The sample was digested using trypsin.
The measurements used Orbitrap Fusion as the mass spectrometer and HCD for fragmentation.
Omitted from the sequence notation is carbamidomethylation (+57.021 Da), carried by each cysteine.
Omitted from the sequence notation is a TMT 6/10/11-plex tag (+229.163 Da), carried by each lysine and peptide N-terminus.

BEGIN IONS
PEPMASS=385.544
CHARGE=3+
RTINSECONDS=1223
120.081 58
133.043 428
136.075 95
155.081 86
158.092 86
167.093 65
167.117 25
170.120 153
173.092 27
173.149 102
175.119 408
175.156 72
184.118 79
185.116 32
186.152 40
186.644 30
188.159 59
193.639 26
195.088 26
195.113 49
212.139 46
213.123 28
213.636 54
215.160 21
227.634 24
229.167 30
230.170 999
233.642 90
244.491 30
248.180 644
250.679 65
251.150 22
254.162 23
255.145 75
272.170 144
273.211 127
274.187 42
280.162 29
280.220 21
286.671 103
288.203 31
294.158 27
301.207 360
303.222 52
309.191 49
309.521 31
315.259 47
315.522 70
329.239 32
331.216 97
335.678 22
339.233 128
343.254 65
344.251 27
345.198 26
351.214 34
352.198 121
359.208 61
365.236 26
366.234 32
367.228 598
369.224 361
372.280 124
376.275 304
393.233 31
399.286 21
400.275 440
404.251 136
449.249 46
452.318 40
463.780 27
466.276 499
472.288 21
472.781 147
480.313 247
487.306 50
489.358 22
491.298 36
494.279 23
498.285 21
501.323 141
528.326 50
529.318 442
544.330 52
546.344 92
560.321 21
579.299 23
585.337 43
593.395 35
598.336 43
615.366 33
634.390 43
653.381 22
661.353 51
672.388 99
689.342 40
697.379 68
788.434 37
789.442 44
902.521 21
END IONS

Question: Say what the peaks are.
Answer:
Imm-C(cam)	133.04
y1-NH3	158.09
y1	175.12
y3²⁺	185.12
whole tag	230.17
y4²⁺	233.64
y2-H2O	254.16
y2-NH3	255.15
y2	272.17
a1	273.21
b1	301.21
y3-H2O	351.21
y3-NH3	352.20
y3	369.22
a2	372.28
b2	400.28
y4-NH3	449.25
y4	466.28
a3	501.32
b3	529.32
a4	661.35
b4	689.34

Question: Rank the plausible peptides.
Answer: AVECPPPR
Reliability: confident, 99%

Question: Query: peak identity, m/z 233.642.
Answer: The ion observed at m/z 233.642 is y4²⁺. It represents the last 4 residues (PPPR), charge 2+.

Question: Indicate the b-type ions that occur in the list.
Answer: b1, b2, b3 and b4.

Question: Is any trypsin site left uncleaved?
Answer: It has none.

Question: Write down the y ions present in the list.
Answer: y1, y2, y3 and y4.